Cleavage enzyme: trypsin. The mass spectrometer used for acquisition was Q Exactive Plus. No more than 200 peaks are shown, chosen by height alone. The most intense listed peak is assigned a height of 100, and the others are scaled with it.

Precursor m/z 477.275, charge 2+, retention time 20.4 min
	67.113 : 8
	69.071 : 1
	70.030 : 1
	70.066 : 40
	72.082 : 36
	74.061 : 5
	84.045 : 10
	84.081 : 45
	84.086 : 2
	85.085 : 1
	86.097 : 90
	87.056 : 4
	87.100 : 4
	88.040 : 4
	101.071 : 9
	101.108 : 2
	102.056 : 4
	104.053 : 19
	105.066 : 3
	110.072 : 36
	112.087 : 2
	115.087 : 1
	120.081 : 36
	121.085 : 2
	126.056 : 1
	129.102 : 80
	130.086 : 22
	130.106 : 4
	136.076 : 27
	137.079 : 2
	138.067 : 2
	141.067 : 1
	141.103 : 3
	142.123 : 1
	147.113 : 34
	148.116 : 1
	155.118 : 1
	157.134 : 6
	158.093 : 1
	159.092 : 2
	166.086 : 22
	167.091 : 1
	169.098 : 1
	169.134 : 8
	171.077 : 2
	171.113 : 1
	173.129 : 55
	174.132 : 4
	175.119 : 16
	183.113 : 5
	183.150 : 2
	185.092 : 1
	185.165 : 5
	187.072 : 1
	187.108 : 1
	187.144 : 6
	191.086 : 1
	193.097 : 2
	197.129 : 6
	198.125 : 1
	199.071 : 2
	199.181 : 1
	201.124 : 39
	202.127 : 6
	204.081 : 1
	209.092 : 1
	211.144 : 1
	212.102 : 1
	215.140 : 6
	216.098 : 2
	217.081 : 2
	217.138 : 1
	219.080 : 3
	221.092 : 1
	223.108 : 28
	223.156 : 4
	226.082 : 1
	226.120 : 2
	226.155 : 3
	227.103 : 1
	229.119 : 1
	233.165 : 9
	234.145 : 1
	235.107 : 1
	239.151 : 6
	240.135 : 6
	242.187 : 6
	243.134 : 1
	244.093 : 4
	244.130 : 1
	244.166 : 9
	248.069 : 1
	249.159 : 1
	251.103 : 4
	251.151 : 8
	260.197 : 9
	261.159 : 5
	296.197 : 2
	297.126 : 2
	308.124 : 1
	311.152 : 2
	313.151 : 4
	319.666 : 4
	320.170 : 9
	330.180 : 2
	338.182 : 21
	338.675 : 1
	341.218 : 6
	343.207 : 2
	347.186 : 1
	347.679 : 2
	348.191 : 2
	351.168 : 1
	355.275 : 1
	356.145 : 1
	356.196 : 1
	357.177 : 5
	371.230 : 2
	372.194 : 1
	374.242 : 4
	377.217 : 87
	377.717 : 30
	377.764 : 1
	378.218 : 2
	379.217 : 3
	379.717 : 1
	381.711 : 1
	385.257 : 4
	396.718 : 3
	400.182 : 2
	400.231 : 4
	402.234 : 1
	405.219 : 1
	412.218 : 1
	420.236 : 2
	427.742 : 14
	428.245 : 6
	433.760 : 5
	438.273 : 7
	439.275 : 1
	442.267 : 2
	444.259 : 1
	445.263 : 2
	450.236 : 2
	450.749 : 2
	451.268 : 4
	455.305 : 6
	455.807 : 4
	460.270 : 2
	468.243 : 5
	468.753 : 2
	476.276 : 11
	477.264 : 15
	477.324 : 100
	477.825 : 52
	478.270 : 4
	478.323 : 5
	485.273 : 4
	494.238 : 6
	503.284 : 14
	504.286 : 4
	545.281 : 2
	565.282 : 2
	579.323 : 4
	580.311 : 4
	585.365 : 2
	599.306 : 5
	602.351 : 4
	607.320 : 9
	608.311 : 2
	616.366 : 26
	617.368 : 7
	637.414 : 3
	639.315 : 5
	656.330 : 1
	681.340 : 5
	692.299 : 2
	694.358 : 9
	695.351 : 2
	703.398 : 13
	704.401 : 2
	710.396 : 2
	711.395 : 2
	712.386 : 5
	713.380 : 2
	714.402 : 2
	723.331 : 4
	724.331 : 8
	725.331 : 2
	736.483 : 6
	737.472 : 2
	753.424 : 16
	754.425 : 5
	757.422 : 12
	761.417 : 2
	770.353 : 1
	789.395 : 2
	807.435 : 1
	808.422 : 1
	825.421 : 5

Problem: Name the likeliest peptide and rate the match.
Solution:
1) SLHLENIK (very strong, 98%)

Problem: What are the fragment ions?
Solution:
147.113	y1 +K
260.197	y2 +I
374.242	y3 +N
503.284	y4 +E
616.366	y5 +L
753.424	y6 +H
377.217	y6^2
433.760	y7^2 +L
201.124	b2 +SL
338.182	b3 +H
451.268	b4 +L
580.311	b5 +E
694.358	b6 +N
347.679	b6^2
807.435	b7 +I
129.102	y1-18
130.086	y1-17
242.187	y2-18
485.273	y4-18
183.113	b2-18
320.170	b3-18
338.675	b6-18^2
173.129	a2
215.140	int. LE-28
216.098	int. EN-28
223.156	int. LH-28
226.082	int. EN-18
243.134	int. LE
244.093	int. EN
251.151	int. LH
357.177	int. LEN
494.238	int. HLEN
84.045	Imm-E-18
84.081	Imm-K-17
86.097	Imm-L/I
87.056	Imm-N
101.108	Imm-K
102.056	Imm-E
110.072	Imm-H
85.085	Imm-K-17 M+1
87.100	Imm-L/I M+1
130.106	y1-18 M+1
148.116	y1 M+1
174.132	a2 M+1
202.127	b2 M+1
377.717	y6^2 M+1
378.218	y6^2 M+2
504.286	y4 M+1
617.368	y5 M+1
754.425	y6 M+1

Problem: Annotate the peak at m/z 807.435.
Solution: m/z 807.435 is identified as b7, representing the first 7 residues (SLHLENI), charge 1+.